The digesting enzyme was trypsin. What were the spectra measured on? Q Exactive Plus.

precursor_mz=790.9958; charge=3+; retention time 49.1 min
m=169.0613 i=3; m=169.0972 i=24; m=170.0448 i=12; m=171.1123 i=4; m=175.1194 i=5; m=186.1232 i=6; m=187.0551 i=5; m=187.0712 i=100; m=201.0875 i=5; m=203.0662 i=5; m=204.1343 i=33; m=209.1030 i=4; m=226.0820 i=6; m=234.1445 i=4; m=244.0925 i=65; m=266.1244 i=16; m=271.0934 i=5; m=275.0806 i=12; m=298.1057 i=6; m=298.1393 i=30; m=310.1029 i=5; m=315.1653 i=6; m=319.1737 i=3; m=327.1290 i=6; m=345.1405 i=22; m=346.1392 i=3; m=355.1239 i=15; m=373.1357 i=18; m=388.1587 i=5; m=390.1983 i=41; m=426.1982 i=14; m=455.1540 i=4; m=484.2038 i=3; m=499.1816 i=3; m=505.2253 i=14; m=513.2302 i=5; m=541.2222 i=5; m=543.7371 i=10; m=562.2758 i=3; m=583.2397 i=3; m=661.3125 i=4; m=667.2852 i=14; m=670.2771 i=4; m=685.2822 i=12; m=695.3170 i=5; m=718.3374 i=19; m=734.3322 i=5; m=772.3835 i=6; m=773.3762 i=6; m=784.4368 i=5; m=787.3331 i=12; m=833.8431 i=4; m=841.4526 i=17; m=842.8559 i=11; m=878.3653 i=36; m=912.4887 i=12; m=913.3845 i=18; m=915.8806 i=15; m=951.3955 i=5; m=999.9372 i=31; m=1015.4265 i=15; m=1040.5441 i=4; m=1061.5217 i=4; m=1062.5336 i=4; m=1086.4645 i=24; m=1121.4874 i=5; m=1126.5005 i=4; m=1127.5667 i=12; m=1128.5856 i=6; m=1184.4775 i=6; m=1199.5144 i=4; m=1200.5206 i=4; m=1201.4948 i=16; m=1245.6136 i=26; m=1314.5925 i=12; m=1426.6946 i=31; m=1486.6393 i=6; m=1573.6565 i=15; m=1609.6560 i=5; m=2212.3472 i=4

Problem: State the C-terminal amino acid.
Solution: K (lysine).

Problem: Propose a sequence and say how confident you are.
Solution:
* GEGEPAEQSGDLDAHC(cam)GGVDGEGK (0.99)

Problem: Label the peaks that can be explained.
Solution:
ion	m/z
b2	187.0712
b3	244.0925
y4	390.1983
y9	878.3653
y2	204.1343
y20^2	999.9372
int EPA	298.1393
int PA	169.0972
y11	1086.4645
a4	345.1405
y8	718.3374
b4	373.1357
y12	1201.4948
b4-18	355.1239
y16	1573.6565
y10	1015.4265
y18^2	915.8806
y5	505.2253
int PAEQ	426.1982
int C(cam)GG	275.0806
y16^2	787.3331
y17-17^2	842.8559
y11^2	543.7371
y15	1486.6393
y2-18	186.1232
b3-18	226.0820
y12-17	1184.4775
y3-18	315.1653
b6	541.2222
a6	513.2302
y19^2	951.3955
int AE	201.0875
int AH	209.1030
y7	661.3125
b7	670.2771
b2-18	169.0613

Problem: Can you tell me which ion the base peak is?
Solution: It is b2 at m/z 187.0712: the first 2 residues (GE), charge 1+.

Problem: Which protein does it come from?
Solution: Capping protein-inhibiting regulator of actin dynamics (Cracd, Q5PR69), residues 541 to 564.

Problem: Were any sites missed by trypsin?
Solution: No missed sites.

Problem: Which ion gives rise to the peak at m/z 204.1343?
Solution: mz=204.1343; ion=y2; description=the last 2 residues (GK), charge 1+